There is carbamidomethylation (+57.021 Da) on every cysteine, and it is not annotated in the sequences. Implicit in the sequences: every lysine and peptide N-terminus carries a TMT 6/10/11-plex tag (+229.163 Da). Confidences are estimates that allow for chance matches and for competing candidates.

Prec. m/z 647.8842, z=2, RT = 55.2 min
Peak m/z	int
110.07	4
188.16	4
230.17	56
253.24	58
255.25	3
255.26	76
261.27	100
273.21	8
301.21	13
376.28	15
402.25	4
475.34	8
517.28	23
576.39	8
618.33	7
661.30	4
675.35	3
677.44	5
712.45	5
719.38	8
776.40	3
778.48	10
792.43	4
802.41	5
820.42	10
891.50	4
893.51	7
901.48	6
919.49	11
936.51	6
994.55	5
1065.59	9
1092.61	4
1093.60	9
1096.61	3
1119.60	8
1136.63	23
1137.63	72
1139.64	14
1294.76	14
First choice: ATDTTTVK
Confidence: 99%
Calculated monoisotopic mass: 1293.7546 Da
Intensity explained: 35%
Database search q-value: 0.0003
Protein match: 26S proteasome regulatory subunit N2 (MGAL_10B036886, A0A8B6FQD5)
Residues: 306-313
Protein's organism: Mytilus galloprovincialis
Stretches of unproven order: none
Ion assignments: 230.17 = whole tag, 273.21 = a1, 301.21 = b1, 376.28 = y1, 402.25 = b2, 475.34 = y2, 517.28 = b3, 576.39 = y3, 618.33 = b4, 677.44 = y4, 719.38 = b5, 778.48 = y5, 792.43 = a6, 802.41 = b6-H2O, 820.42 = b6, 891.50 = a7, 893.51 = y6, 901.48 = b7-H2O, 919.49 = b7, 1294.76 = precursor

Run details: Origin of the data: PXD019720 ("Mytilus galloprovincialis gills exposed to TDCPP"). Organism: Mytilus galloprovincialis. Sample conditions: run type: fraction series; material: gills; mixed conditions: control, solvent control (acetone) and TDCPP 10 µg/L at 7 and 28 days; extract: high pH reversed-phase peptide fraction; fraction: fraction 4. Proteins were proteolysed with trypsin. Data acquired on LTQ Orbitrap Elite.